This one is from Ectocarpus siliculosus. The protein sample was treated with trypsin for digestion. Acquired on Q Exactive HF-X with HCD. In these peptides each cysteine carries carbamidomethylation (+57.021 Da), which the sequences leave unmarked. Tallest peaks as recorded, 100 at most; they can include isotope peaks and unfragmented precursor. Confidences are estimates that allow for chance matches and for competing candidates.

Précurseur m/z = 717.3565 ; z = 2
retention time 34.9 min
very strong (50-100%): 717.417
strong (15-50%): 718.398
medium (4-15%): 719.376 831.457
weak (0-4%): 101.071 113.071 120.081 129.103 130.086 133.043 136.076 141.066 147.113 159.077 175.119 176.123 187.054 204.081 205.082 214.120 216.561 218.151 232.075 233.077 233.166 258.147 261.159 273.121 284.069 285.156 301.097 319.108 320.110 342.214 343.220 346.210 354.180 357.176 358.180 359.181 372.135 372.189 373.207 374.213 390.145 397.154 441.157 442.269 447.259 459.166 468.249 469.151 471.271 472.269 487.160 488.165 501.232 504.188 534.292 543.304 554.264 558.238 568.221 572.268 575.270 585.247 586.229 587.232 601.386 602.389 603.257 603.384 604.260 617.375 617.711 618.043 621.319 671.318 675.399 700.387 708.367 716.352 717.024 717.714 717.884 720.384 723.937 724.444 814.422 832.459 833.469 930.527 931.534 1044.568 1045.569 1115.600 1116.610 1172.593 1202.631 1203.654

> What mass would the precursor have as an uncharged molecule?
A neutral mass of 1432.698 Da follows from (m/z − 1.00728) × 2.

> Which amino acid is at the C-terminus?
Lysine (K).

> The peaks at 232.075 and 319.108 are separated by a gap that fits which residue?
The spacing of 87.033 matches serine (S), whose residue mass is 87.032.

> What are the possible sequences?
CASANVIPSSTGAAK, confident, 99%

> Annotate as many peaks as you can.
y1-H2O 129.103, y1-NH3 130.086, a1 133.043, int. AS-H2O 141.066, y1 147.113, int. AS 159.077, a2 204.081, a2 isotope 205.082, int. NV 214.120, y2 218.151, b2 232.075, b2 isotope 233.077, int. SAN 273.121, int. ANV 285.156, b3-H2O 301.097, b3 319.108, b3 isotope 320.110, y4 346.210, b4-H2O 372.135, int. SANV 372.189, b4 390.145, y5 447.259, b5-NH3 487.160, b5-NH3 isotope 488.165, int. PSSTGA 501.232, b5 504.188, y6 534.292, b6-H2O 585.247, b6-NH3 586.229, b6-NH3 isotope 587.232, b6 603.257, b6 isotope 604.260, y7 621.319, y9 831.457, y9 isotope 832.459, y9 2nd isotope 833.469, y10 930.527, y10 isotope 931.534, y11 1044.568, y11 isotope 1045.569, y12 1115.600, y12 isotope 1116.610, y13 1202.631